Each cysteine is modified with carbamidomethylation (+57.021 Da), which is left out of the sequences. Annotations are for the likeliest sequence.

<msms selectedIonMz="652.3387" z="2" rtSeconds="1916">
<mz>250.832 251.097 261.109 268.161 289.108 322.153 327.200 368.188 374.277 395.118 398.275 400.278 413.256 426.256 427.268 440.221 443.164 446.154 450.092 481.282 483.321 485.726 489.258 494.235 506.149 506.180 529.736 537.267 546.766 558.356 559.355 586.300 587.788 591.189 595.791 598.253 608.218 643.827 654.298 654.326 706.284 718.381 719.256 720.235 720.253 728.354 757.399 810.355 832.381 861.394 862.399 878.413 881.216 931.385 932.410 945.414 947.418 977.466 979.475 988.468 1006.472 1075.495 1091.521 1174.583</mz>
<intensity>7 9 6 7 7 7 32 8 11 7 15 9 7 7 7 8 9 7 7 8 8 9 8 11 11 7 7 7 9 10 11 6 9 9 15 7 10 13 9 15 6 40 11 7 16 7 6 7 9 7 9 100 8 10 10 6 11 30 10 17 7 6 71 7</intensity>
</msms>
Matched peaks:
* 558.356 = y5
* 718.381 = y6
* 878.413 = y7
* 977.466 = y8
* 1091.521 = y9
* 595.791 = y10(2+)
* 327.200 = b3
* 586.300 = b5
* 861.394 = y7-NH3
* 643.827 = prec-NH3(2+)
Proposed peptide: LVNVCCGQLLK
Certainty: 99%
Mods: only the fixed ones; Elemental formula: C55H98N16O16S2; Calculated mass: 1302.6788 Da; Neutral mass: 1302.663 Da

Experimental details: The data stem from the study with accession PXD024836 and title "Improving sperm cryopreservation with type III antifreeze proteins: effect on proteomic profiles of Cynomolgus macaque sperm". Recorded for this sample: organism: Macaca fascicularis; material: sperm. The protein sample was treated with trypsin for digestion. Data acquired on timsTOF Pro.